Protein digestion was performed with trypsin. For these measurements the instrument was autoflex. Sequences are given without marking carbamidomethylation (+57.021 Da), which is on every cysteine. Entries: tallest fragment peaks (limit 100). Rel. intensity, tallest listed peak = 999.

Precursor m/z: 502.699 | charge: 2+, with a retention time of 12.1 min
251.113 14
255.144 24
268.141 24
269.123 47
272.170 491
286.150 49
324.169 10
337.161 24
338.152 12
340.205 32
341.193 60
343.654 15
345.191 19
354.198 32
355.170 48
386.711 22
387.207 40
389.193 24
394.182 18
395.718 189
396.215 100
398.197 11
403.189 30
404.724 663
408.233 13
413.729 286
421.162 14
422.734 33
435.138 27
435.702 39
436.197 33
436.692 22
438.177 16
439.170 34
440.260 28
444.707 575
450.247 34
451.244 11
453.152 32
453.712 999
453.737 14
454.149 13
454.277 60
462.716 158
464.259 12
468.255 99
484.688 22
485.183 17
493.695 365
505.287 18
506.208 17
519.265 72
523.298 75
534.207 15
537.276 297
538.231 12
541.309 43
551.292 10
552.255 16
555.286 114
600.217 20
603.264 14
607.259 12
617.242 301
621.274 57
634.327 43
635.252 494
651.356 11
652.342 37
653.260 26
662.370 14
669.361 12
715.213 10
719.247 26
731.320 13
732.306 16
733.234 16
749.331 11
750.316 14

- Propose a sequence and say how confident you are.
  1) ERS(ph)LS(ph)PR (99%)

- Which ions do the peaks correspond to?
  255.144 -> y2-NH3, 268.141 -> b2-H2O, 269.123 -> b2-NH3, 272.170 -> y2, 286.150 -> b2, 341.193 -> y3-H3PO4, 355.170 -> b3-H3PO4, 389.193 -> y6-H3PO4++, 421.162 -> y3-H2O, 435.138 -> b3-H2O, 438.177 -> y6++, 439.170 -> y3, 453.152 -> b3, 453.712 -> p-H3PO4++, 454.277 -> y4-H3PO4, 468.255 -> b4-H3PO4, 493.695 -> p-H2O++, 552.255 -> y4, 621.274 -> y5-H3PO4, 635.252 -> b5-H3PO4, 715.213 -> b5-H2O, 719.247 -> y5, 732.306 -> b6-H3PO4, 733.234 -> b5

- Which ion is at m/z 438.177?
  What appears at m/z 438.177 is y6++, namely the last 6 residues (RSLSPR), charge 2+.